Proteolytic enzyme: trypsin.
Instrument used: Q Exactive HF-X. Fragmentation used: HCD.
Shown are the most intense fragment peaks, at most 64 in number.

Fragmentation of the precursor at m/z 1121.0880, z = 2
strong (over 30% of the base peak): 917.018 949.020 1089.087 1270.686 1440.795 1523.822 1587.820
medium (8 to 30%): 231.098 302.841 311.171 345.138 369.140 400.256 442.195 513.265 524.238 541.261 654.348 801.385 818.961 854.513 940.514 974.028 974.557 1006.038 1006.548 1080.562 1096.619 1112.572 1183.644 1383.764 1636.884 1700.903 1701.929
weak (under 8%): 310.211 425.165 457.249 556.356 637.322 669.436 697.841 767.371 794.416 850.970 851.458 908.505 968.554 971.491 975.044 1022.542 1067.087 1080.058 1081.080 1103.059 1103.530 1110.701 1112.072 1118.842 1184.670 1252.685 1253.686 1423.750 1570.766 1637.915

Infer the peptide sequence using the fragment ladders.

The neutral mass is 2240.161 Da for the 2+ precursor at m/z 1121.0880.

Reading the y ions from the C-terminus, with water plus a proton (19.018) as the start:
y ion 400.256: +381.238 = an open gap
y ion 556.356: +156.100 = R
y ion 669.436: +113.080 = L/I
y ion 854.513: +185.077 = possibly A + N, or G + Q
y ion 968.554: +114.041 = N
y ion 1096.619: +128.065 = Q
y ion 1183.644: +87.025 = S
y ion 1270.686: +87.042 = S
y ion 1383.764: +113.078 = L/I
y ion 1440.795: +57.031 = G
y ion 1587.820: +147.025 = M(+15.99)
y ion 1700.903: +113.083 = L/I
From the last y ion to the whole peptide (MH+): 540.27 = an open gap

For the b series, read from the N-terminus and start from a proton (1.007):
b2 231.098: +230.091 = possibly E + T, or M + V
b3 345.138: +114.040 = N
b4 442.195: +97.057 = P
b5 541.261: +99.066 = V
b6 654.348: +113.087 = L/I
b7 801.385: +147.037 = M(+15.99)
b9 971.491: +170.106 = possibly A + V, or G + L/I

Together the steps give <gap 230.091>NPVLM[Oxidation]GLSSQN<gap 185.077>LR<gap 381.238>, with each open stretch written as its mass. Each L may be isoleucine.

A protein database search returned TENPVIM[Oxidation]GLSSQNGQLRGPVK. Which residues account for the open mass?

TE accounts for the 230.091 gap (calc. 230.090).
GQ accounts for the 185.077 gap (calc. 185.080).
GPVK accounts for the 381.238 gap (calc. 381.238).
Whole peptide: calculated 2240.158 Da, measured 2240.161.

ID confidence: 0.99
Assigned peaks:
400.256: y4
556.356: y5
669.436: y6
854.513: y8
968.554: y9
1096.619: y10
1183.644: y11
1270.686: y12
1383.764: y13
1440.795: y14
1587.820: y15
794.416: y15 2+
1700.903: y16
850.970: y16 2+
949.020: y18 2+
1006.038: y19 2+
231.098: b2
345.138: b3
442.195: b4
541.261: b5
654.348: b6
801.385: b7
971.491: b9
1252.685: y12-H2O
1423.750: y14-NH3
1523.822: y15-CH4SO
818.961: y16-CH4SO 2+
917.018: y18-CH4SO 2+
940.514: y18-NH3 2+
425.165: b4-NH3
524.238: b5-NH3
637.322: b6-NH3
513.265: a5
1089.087: prec-CH4SO 2+
1112.072: prec-H2O 2+
1112.572: prec-NH3 2+
310.211: int PVI
311.171: int NPV
457.249: int PVIM[Oxidation]
1006.548: y19 2+ isotope
1253.686: y12-H2O isotope